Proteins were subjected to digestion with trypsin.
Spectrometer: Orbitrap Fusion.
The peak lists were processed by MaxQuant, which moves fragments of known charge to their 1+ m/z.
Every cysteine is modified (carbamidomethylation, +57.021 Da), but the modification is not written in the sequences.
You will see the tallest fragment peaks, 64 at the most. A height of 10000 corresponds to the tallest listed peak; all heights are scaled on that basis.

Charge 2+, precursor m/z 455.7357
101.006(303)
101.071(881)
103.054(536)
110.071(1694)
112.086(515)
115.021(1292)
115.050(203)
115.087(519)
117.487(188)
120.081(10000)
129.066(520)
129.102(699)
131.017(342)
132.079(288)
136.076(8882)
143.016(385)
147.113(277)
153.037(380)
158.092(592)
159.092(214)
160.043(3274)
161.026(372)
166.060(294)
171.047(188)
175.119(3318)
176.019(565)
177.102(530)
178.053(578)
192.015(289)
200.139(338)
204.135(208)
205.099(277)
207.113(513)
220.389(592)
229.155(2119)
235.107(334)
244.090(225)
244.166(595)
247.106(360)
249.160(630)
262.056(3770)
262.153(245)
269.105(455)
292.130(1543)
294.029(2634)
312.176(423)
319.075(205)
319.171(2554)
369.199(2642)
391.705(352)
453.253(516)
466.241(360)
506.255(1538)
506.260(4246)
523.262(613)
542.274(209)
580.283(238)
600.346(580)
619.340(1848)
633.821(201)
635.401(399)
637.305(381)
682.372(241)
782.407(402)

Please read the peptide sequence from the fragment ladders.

A precursor at m/z 455.7357 with charge 2+ means a neutral mass of 909.457 Da.

The y ladder begins at 19.018 (water plus a proton) and is read from the C-terminus:
y1 175.119: +156.101 = R
y2 312.176: +137.057 = H
y3 369.199: +57.023 = G
y4 506.260: +137.061 = H
y5 619.340: +113.080 = L/I
y6 782.407: +163.067 = Y
From the final y ion to the full peptide (MH+): 128.06 = a mass that would fit Q, or A + G

In the b series, reading runs from the N-terminus and begins at a proton (1.007):
b? 129.066: +128.059 = a mass that would fit Q, or A + G
b? 292.130: +163.064 = Y
b? 542.274: +250.144 = a mass that would fit H + L/I
From the last b ion up to MH+ less water: 350.18 = an unread stretch

So far the sequence reads {128.059}YLHGHR, with masses in place of the unread parts. Read L as L or I.

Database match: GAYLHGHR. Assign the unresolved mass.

Gap 128.059 -> GA (128.059)
Calculated mass 909.457 Da; observed 909.457 Da.

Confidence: 99%
Annotation: 136.076 is imm. Y, 506.260 is y4, 175.119 is y1, 369.199 is y3, 619.340 is y5, 110.071 is imm. H, 292.130 is b3, 101.071 is a2, 158.092 is y1-NH3, 129.066 is b2, 112.086 is imm. R-NH3, 312.176 is y2, 782.407 is y6, 391.705 is y6 2+, 542.274 is b5